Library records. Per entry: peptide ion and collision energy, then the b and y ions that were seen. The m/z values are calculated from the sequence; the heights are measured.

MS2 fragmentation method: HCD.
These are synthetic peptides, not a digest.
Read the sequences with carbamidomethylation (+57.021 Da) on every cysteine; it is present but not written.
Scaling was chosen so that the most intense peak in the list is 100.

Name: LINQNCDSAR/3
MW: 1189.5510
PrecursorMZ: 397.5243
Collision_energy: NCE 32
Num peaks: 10
175.119 65 y1+
227.175 44 b2+
246.156 31 y2+
304.626 15 y5++
333.188 39 y3+
341.218 21 b3+
448.215 100 y4+
469.277 12 b4+
608.246 43 y5+
722.289 24 y6+

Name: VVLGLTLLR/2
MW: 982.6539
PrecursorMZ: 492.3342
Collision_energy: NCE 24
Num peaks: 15
175.119 2 y1+
199.144 54 b2+
288.203 2 y2+
308.213 1 y5++
312.228 6 b3+
369.250 4 b4+
393.266 15 y7++
401.287 3 y3+
442.800 2 y8++
482.334 2 b5+
502.335 14 y4+
615.419 8 y5+
672.440 44 y6+
785.524 100 y7+
884.593 4 y8+

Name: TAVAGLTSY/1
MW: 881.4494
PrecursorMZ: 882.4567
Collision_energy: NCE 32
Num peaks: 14
173.092 50 b2+
182.081 13 y1+
269.113 33 y2+
272.160 100 b3+
343.198 77 b4+
370.161 25 y3+
400.219 56 b5+
483.245 15 y4+
513.303 39 b6+
540.266 4 y5+
611.304 7 y6+
614.351 13 b7+
701.383 3 b8+
710.372 3 y7+

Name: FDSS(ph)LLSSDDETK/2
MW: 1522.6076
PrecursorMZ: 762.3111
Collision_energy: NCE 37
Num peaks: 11
147.113 49 y1+
248.160 30 y2+
263.103 26 b2+
377.203 15 y3+
492.230 20 y4+
504.248 9 y9++
607.257 20 y5+
694.289 37 y6+
781.321 100 y7+
894.405 68 y8+
1007.489 15 y9+

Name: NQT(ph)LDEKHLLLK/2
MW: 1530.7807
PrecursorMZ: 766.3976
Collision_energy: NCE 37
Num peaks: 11
147.113 100 y1+
243.109 67 b2+
260.197 96 y2+
373.281 31 y3+
424.123 15 b3+
486.365 20 y4+
623.424 61 y5+
751.519 22 y6+
880.561 35 y7+
995.588 59 y8+
1108.672 37 y9+

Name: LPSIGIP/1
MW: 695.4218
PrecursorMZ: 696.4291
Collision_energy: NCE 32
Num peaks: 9
211.144 36 b2+
229.155 85 y2+
286.176 65 y3+
298.176 100 b3+
399.260 14 y4+
411.260 30 b4+
468.282 37 b5+
486.292 17 y5+
583.345 7 y6+

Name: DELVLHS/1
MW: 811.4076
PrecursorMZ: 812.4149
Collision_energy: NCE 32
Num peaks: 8
243.109 99 y2+
245.077 43 b2+
356.193 37 y3+
358.161 100 b3+
455.261 8 y4+
457.229 51 b4+
570.313 10 b5+
707.372 15 b6+

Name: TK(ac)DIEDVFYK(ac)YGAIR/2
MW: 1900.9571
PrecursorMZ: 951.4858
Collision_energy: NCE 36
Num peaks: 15
175.119 27 y1+
272.160 39 b2+
387.187 100 b3+
416.262 19 y4+
500.271 4 b4+
579.325 25 y5+
744.341 5 b6+
749.430 21 y6+
912.494 32 y7+
1059.562 63 y8+
1158.631 52 y9+
1273.658 51 y10+
1402.700 44 y11+
1515.784 23 y12+
1630.811 38 y13+

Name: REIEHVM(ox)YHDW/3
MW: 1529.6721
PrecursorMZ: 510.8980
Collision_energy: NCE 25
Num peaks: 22
205.097 26 y1+
286.151 1 b2+
320.124 44 y2+
333.172 52 b5++
382.706 20 b6++
399.235 3 b3+
433.679 13 y6++
456.224 15 b7++
457.183 4 y3+
502.208 8 y7++
528.278 26 b4+
537.755 11 b8++
606.285 44 b9++
620.246 6 y4+
623.271 2 y9++
663.798 100 b10++
665.337 32 b5+
764.405 4 b6+
767.282 17 y5+
866.350 15 y6+
911.440 4 b7+
1074.504 4 b8+

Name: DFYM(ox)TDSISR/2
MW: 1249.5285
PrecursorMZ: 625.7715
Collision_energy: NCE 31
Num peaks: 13
175.119 8 y1+
262.151 12 y2+
263.103 39 b2+
375.235 6 y3+
413.192 5 y7++
426.166 16 b3+
462.267 33 y4+
494.724 17 y8++
573.201 2 b4+
577.294 27 y5+
678.342 100 y6+
825.377 51 y7+
988.440 27 y8+

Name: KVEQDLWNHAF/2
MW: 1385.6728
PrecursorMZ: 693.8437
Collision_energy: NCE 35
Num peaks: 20
166.086 56 y1+
228.171 32 b2+
237.123 24 y2+
357.213 24 b3+
374.182 100 y3+
450.235 4 b7++
485.272 12 b4+
488.225 48 y4+
575.786 84 b9++
600.299 32 b5+
611.304 32 b10++
674.305 24 y5+
713.383 36 b6+
787.389 20 y6+
899.462 28 b7+
902.416 12 y7+
1013.505 96 b8+
1030.474 8 y8+
1159.517 24 y9+
1258.585 12 y10+

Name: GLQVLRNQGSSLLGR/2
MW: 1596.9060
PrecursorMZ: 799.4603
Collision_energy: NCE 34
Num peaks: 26
171.113 36 b2+
175.119 90 y1+
232.140 27 y2+
299.171 100 b3+
345.224 19 y3+
398.240 35 b4+
455.267 5 b8++
458.309 11 y4+
511.324 12 b5+
544.302 10 y10++
545.341 10 y5+
600.844 11 y11++
632.373 11 y6+
650.378 15 y12++
667.425 27 b6+
689.394 42 y7+
770.950 5 y14++
817.453 29 y8+
909.526 13 b8+
931.496 74 y9+
966.548 9 b9+
1053.580 20 b10+
1140.612 36 b11+
1253.696 32 b12+
1366.780 11 b13+
1423.802 23 b14+

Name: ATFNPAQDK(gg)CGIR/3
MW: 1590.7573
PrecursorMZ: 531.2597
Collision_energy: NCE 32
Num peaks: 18
173.092 12 b2+
175.119 8 y1+
288.203 2 y2+
345.224 9 y3+
431.714 1 y6++
434.203 3 b4+
495.743 3 y7++
505.255 19 y4+
531.261 18 y8++
579.788 100 y9++
636.809 12 y10++
710.344 3 y11++
730.352 1 b7+
747.393 11 y5+
862.420 17 y6+
990.479 18 y7+
1061.516 10 y8+
1158.568 13 y9+